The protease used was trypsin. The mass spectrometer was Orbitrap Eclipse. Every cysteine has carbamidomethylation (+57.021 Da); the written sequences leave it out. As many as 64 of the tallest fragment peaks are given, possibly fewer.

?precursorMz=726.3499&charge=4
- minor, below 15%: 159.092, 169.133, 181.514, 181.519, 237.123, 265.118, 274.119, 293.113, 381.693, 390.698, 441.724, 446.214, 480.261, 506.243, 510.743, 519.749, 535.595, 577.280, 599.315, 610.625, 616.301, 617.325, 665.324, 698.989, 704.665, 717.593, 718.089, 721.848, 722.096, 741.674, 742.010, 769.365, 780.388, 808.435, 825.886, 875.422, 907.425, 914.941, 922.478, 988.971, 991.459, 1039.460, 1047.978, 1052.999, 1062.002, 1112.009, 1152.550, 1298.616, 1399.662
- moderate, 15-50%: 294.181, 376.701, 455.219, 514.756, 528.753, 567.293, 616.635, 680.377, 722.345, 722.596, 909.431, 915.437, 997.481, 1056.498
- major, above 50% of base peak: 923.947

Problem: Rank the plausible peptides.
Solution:
#1 KKDGSTYEFPVNHTFNDNQISWFK: 99%

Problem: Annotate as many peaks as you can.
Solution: 159.092 is imm(W), 237.123 is TY-CO internal, 265.118 is TY internal, 274.119 is SW internal, 293.113 is YE internal, 294.181 is y(2)+, 381.693 is b(7)-H2O++, 390.698 is b(7)++, 446.214 is b(8)-H2O++, 455.219 is b(8)++, 480.261 is y(3)+, 510.743 is y(8)-NH3++, 519.749 is b(9)-H2O++, 528.753 is b(9)++, 535.595 is b(14)+++, 567.293 is y(4)+, 577.280 is b(10)++, 599.315 is b(6)-H2O+, 616.301 is y(15)+++, 616.635 is y(15)+++ M+1, 617.325 is b(6)+, 665.324 is y(16)+++, 680.377 is y(5)+, 698.989 is b(18)+++, 721.848 is precursor-H2O++++, 722.096 is precursor-NH3++++, 722.345 is precursor-NH3++++ M+1, 722.596 is precursor-NH3++++ M+2, 741.674 is b(19)+++, 742.010 is b(19)+++ M+1, 780.388 is b(7)+, 808.435 is y(6)+, 825.886 is y(13)++, 875.422 is y(14)++, 909.431 is b(8)+, 914.941 is y(15)-H2O++, 915.437 is y(15)-NH3++, 922.478 is y(7)+, 923.947 is y(15)++, 988.971 is y(16)-NH3++, 997.481 is y(16)++, 1047.978 is b(18)++, 1052.999 is y(17)-H2O++, 1056.498 is b(9)+, 1062.002 is y(17)++, 1112.009 is b(19)++, 1298.616 is y(10)+, 1399.662 is y(11)+